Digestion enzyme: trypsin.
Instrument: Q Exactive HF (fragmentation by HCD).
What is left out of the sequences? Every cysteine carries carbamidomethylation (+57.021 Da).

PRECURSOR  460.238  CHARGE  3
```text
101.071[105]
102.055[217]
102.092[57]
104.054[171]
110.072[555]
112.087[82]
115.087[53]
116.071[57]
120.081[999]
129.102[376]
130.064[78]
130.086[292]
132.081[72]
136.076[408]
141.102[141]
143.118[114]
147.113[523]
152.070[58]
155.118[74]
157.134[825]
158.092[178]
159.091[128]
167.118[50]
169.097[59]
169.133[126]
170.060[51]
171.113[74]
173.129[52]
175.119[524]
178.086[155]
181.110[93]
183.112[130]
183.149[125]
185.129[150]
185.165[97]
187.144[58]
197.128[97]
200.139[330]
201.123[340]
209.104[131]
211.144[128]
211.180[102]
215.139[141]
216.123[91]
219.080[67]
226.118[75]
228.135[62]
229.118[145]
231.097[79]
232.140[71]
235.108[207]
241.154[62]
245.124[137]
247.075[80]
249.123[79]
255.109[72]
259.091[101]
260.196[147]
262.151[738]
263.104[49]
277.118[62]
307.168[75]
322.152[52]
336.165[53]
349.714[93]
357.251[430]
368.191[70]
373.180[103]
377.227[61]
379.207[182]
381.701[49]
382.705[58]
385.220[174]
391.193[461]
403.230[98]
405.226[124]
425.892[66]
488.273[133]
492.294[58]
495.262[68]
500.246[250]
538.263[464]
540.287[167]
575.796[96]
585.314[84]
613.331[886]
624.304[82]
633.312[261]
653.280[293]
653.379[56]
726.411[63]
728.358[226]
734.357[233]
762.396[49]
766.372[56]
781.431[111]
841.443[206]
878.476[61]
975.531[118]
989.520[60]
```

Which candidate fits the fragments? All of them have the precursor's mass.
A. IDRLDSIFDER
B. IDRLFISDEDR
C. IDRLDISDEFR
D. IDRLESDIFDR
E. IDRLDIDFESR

E, that is, IDRLDIDFESR.

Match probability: 0.99
Explained peaks: 175.119 -> y1; 262.151 -> y2; 391.193 -> y3; 538.263 -> y4; 766.372 -> y6; 575.796 -> y9²⁺; 633.312 -> y10²⁺; 229.118 -> b2; 385.220 -> b3; 613.331 -> b5; 307.168 -> b5²⁺; 726.411 -> b6; 841.443 -> b7; 158.092 -> y1-NH3; 245.124 -> y2-NH3; 373.180 -> y3-H2O; 624.304 -> y10-H2O²⁺; 368.191 -> b3-NH3; 201.123 -> a2; 500.246 -> int. DRLD; 102.055 -> Imm-E; 112.087 -> Imm-R-NH3; 120.081 -> Imm-F